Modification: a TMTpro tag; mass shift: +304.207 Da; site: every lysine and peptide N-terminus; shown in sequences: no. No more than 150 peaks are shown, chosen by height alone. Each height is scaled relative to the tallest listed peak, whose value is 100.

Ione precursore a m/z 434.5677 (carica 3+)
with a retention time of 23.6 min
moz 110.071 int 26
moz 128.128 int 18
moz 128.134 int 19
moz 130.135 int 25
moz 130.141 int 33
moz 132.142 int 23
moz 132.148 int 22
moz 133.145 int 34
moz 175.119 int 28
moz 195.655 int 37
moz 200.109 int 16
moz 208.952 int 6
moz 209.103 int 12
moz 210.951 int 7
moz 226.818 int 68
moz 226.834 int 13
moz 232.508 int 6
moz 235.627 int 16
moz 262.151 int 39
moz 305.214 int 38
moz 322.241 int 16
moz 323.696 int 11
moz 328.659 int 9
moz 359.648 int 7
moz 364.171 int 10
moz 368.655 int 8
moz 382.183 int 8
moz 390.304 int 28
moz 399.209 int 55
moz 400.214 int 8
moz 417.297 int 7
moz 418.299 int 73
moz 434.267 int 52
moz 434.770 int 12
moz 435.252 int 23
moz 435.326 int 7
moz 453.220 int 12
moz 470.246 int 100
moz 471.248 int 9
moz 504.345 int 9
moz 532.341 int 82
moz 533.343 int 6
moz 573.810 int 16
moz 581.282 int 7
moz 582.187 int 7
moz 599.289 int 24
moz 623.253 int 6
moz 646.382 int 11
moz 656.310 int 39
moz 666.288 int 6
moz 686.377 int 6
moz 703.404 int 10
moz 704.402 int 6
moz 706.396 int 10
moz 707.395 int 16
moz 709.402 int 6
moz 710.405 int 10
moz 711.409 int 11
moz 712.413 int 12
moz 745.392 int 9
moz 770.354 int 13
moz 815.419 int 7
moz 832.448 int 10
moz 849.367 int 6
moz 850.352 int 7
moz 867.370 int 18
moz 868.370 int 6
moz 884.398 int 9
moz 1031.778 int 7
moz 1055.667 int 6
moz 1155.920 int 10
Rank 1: INNGEAHSR, confident, 99%
Mods: only the fixed ones | Formula: C47[13C]7H89N17[15N]2O18 | Calculated monoisotopic mass: 1300.6809 Da | Matched intensity: 68% | Backbone bonds with an ion: 8 of 8 | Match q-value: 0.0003 | Protein: Uncharacterized protein (Bd3599, Q6MHF0) | Position in protein: 462-470 | Taxon: Bdellovibrio bacteriovorus | Precursor neutral mass: 1300.681 Da
Peak labels: 110.071 (imm(H)), 128.128 (reporter), 128.134 (reporter), 130.135 (reporter), 130.141 (reporter), 132.142 (reporter), 132.148 (reporter), 133.145 (reporter), 175.119 (y1), 200.109 (y3++), 209.103 (int(AH)), 235.627 (y4++), 262.151 (y2), 305.214 (intact tag), 328.659 (y6++), 382.183 (y3-NH3), 390.304 (a1), 399.209 (y3), 400.214 (y3 M+1), 418.299 (b1), 453.220 (y4-NH3), 470.246 (y4), 471.248 (y4 M+1), 504.345 (a2), 532.341 (b2), 533.343 (b2 M+1), 581.282 (y5-H2O), 599.289 (y5), 646.382 (b3), 656.310 (y6), 686.377 (b4-NH3), 703.404 (b4), 704.402 (b4 M+1), 770.354 (y7), 815.419 (b5-NH3), 832.448 (b5), 867.370 (y8-NH3), 868.370 (y8-NH3 M+1), 884.398 (y8)

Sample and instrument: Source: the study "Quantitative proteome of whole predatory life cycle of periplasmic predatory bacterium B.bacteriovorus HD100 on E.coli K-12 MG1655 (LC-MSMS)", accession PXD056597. organism=Bdellovibrio bacteriovorus HD100. Sample conditions: strain: HD100 and K-12 MG1655; material: cell pellet; genotype: wild type; medium: Ca/HEPES buffer. The digestion used trypsin. MS used: Orbitrap Fusion Lumos.